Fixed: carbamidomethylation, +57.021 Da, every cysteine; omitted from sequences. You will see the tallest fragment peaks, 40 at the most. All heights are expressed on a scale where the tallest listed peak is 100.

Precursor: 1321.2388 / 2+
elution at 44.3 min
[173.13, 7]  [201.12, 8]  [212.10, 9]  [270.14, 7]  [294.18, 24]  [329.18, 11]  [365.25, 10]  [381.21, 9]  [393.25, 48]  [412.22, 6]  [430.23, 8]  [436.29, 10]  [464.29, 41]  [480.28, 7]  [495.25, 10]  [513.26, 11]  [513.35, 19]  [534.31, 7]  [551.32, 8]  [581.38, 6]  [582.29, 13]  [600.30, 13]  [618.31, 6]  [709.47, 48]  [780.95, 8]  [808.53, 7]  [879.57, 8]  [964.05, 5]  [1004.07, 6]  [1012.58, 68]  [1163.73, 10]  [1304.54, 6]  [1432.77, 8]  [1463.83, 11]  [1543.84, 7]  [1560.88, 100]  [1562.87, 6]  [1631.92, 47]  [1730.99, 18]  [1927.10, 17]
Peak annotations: {"513.35": "y4", "709.47": "y6", "808.53": "y7", "879.57": "y8", "1163.73": "y11", "1463.83": "y14", "1560.88": "y15", "780.95": "y15 2+", "1631.92": "y16", "1730.99": "y17", "1927.10": "y19", "964.05": "y19 2+", "1012.58": "y20 2+", "201.12": "b2", "329.18": "b3", "430.23": "b4", "618.31": "b6", "1543.84": "y15-NH3", "1004.07": "y20-NH3 2+", "412.22": "b4-H2O", "513.26": "b5-H2O", "600.30": "b6-H2O", "173.13": "a2", "294.18": "PPV internal", "381.21": "SPPV internal", "393.25": "PPVV internal", "464.29": "PPVVA internal"}
Likeliest peptide: SLQTTSPPVVAPGNENGLAVPVPLRK [99%]
Precursor mass error: +1.2 ppm
Intensity explained: 84%
Organism: Homo sapiens
Neutral mass: 2640.463 Da
Order taken from the database: S1-L2, T5-S6, P8-V9, G13-E15, N16-L18, P21-V22, P23-K26

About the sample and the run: The sample originates from Homo sapiens. Sample conditions: clinical group: histologically normal; time: fetal; material: testis; extract: basic reversed-phase peptide fractionation; method: basic reversed-phase fractionation, LTQ Orbitrap Elite; fraction: 23. The digesting enzyme was trypsin. Fragmentation mode: HCD.